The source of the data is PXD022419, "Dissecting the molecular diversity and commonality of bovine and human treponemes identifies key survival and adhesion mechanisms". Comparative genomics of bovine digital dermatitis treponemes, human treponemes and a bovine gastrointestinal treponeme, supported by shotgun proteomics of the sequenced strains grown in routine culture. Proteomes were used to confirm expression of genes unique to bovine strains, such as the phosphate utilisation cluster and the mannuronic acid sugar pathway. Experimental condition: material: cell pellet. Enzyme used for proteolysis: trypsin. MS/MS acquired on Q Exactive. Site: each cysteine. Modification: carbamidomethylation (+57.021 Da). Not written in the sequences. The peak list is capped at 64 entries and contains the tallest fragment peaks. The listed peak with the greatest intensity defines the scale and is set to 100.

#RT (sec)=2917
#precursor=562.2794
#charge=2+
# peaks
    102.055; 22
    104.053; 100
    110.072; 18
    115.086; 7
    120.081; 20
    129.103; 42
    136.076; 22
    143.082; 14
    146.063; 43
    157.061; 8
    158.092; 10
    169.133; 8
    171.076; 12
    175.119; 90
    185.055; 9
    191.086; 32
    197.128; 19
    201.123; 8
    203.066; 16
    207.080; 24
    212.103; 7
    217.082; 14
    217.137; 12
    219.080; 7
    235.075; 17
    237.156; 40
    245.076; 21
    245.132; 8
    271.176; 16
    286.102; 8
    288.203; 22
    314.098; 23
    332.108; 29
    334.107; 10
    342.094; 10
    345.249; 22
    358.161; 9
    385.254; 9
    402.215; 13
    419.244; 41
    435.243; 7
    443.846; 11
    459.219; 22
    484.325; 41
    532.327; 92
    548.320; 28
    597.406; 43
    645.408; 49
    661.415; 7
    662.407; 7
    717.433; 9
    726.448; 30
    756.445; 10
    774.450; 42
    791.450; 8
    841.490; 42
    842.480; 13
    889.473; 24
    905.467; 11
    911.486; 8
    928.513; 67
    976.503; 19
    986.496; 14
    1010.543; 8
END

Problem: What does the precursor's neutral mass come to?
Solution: 1122.544 Da. Working: subtract the proton mass 1.00728 from the m/z, then multiply by 2.

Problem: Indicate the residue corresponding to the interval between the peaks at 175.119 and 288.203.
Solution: The gap is 113.084, which matches leucine or isoleucine (L/I), residue mass 113.084.

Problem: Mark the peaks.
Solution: [(102.06, "Imm-E"), (104.05, "Imm-M"), (158.09, "y1-NH3"), (171.08, "b2-CH4SO"), (175.12, "y1"), (207.08, "a2"), (235.08, "b2"), (271.18, "y2-NH3"), (286.10, "b3-CH4SO"), (288.20, "y2"), (314.10, "int(SDE-H2O)"), (332.11, "int(SDE)"), (358.16, "int(DEI)"), (402.22, "y3-NH3"), (419.24, "y3"), (532.33, "y4"), (645.41, "y5"), (756.45, "y6-H2O"), (774.45, "y6"), (889.47, "y7"), (976.50, "y8")]

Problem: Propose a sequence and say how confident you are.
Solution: M[Oxidation]SDEIIMLR - confident

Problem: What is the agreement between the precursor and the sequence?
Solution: m/z calculated: 562.2779. Resulting error: +2.6 ppm.

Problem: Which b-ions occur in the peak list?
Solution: b2.

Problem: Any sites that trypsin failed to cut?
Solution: Missed cleavages: none.

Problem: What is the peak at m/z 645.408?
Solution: The ion at m/z 645.408 is y5, corresponding to the last 5 residues (IIMLR), charge 1+.